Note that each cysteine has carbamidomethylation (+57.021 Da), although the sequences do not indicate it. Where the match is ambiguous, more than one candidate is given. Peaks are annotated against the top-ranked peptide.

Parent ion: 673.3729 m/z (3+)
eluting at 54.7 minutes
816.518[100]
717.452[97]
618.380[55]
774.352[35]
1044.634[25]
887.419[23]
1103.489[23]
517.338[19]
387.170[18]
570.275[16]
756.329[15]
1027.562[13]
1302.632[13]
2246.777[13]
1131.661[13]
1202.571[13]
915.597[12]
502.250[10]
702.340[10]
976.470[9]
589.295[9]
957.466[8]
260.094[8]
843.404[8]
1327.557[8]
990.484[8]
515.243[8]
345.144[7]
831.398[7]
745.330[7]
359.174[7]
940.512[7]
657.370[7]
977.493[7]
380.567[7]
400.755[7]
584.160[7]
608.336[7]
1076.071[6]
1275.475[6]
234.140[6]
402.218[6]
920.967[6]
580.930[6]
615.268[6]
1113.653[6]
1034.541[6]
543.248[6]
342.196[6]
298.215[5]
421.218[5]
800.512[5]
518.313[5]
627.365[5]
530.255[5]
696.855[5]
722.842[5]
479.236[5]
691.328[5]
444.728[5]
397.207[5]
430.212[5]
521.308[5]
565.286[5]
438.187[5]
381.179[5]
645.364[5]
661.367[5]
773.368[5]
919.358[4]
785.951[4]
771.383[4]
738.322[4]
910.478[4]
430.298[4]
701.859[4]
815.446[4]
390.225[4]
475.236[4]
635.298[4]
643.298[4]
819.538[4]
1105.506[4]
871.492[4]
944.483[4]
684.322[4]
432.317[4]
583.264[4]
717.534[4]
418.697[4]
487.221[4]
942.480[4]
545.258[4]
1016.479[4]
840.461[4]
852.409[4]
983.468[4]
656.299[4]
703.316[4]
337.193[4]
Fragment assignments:
430.298 → y4
517.338 → y5
618.380 → y6
717.452 → y7
816.518 → y8
915.597 → y9
1044.634 → y10
1131.661 → y11
359.174 → b3
430.212 → b4
703.316 → b7
774.352 → b8
887.419 → b9
1103.489 → b11
1202.571 → b12
1113.653 → y11-H2O
785.951 → y16-H2O++
871.492 → y18-NH3++
570.275 → b6-H2O
756.329 → b8-H2O
402.218 → a4
298.215 → internal VVV
Best match: MQVAASN[Deamidated]ALSEVVVTSLGIK
Reliability: 0.95
Competing matches: nothing close
Calculated mass: 2017.0765 Da
Mass error: +10.1 ppm
Backbone bonds with an ion: 12 of 19
Species: Flavobacterium johnsoniae

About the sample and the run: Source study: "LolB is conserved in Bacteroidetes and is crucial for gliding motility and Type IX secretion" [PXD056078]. Sample species: Flavobacterium johnsoniae. Enzyme: trypsin. The measurements were made on timsTOF Pro.